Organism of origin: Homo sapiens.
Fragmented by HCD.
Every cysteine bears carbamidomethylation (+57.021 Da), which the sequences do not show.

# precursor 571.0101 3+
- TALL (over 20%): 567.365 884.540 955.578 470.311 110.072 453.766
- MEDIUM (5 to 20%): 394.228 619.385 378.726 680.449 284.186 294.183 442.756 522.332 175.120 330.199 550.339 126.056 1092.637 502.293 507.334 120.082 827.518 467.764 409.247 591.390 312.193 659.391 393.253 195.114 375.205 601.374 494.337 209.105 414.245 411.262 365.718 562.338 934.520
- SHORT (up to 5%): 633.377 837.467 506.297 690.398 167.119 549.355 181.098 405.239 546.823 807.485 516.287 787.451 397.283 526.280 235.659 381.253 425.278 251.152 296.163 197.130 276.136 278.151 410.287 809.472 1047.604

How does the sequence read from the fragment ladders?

From precursor m/z 571.0101 and charge 3+, the neutral mass comes to 1710.008 Da.

y ions: C-terminus first, starting mass water plus a proton (19.018):
y1 175.120: +156.102 = R
y 470.311: +295.191 = an unresolved gap
y 567.365: +97.054 = P
y 680.449: +113.084 = L/I
y 827.518: +147.069 = F
y 884.540: +57.022 = G
y 955.578: +71.038 = A
y 1092.637: +137.059 = H
Taking the last y ion from MH+ leaves 618.38 = an unresolved gap

b series read N-terminus first; origin at a proton (1.007):
b2 195.114: +194.107 = maybe P + P
b 506.297: +311.183 = an unresolved gap
b 619.385: +113.088 = L/I

Putting the steps together: <194.107><311.183>LHAGFLP<295.191>R. This is not a full sequence. Read L as L or I.

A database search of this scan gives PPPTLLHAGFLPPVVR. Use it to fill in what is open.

PP accounts for the 194.107 gap (calc. 194.106).
PTL accounts for the 311.183 gap (calc. 311.185).
PVV accounts for the 295.191 gap (calc. 295.190).
Total: 1709.998 Da calculated, 1710.008 Da from the precursor.

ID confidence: almost certain
Annotation: 110.07 imm(H); 120.08 imm(F); 167.12 a2; 175.12 y1; 195.11 b2; 197.13 internal PV; 209.11 internal HA; 235.66 y4²⁺; 251.15 internal LH; 276.14 internal AGF; 278.15 internal PPT-H2O; 284.19 y5²⁺; 294.18 internal PPV; 296.16 internal PPT; 312.19 internal PTL; 375.21 b4-H2O; 378.73 b7²⁺; 393.25 internal PPVV; 405.24 b8-H2O²⁺; 409.25 internal PPTL; 414.25 b8²⁺; 425.28 internal PTLL; 442.76 b9²⁺; 470.31 y4; 506.30 b5; 516.29 b10²⁺; 522.33 internal PPTLL; 546.82 y10²⁺; 550.34 y5-NH3; 562.34 internal PTLLH; 567.37 y5; 591.39 a6; 601.37 b6-H2O; 619.39 b6; 633.38 internal PTLLHA; 659.39 internal PPTLLH; 680.45 y6; 807.49 y15²⁺; 809.47 b8-H2O; 827.52 y7; 884.54 y8; 955.58 y9; 1092.64 y10